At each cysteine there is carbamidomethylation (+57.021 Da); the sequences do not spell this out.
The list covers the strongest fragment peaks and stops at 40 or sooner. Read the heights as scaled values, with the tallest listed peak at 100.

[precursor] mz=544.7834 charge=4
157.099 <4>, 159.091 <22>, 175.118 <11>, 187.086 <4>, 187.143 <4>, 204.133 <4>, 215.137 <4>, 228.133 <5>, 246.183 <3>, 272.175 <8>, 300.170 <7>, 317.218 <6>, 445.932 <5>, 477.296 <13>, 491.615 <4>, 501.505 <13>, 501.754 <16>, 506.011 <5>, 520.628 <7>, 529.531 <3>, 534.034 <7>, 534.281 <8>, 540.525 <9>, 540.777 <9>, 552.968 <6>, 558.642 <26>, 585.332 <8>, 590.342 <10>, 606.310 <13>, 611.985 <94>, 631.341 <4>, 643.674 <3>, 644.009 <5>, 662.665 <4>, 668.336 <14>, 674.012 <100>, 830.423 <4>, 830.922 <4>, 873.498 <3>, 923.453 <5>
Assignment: (carb)-LWCNSHRPELVRPALER (high)
Modifications: carbamylation on the N-terminus; Theoretical neutral mass: 2175.1120 Da; Error: -3.4 ppm; Share of listed intensity explained: 67%; Backbone bonds with an ion: 10 of 16; Organism: Homo sapiens; Measured neutral mass: 2175.104 Da; Order taken from the database: P8-E9, L10-R12, P13-E16
Ions assigned: y1 +R 175.118 | y5 585.332 | y8 2+ +LVR 477.296 | y10 2+ +PE 590.342 | y11 3+ +R 445.932 | y12 3+ +H 491.615 | y13 3+ +S 520.628 | y14 3+ +N 558.642 | y15 3+ +C 611.985 | y16 3+ +W 674.012 | b1 +(carb)-L 157.099 | precursor-NH3 4+ 540.525 | imm W 159.091 | precursor-NH3 4+ iso1 540.777

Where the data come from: The origin of the sample is Homo sapiens. The sample: material: glioblastoma cell line cells. Fragmented by HCD.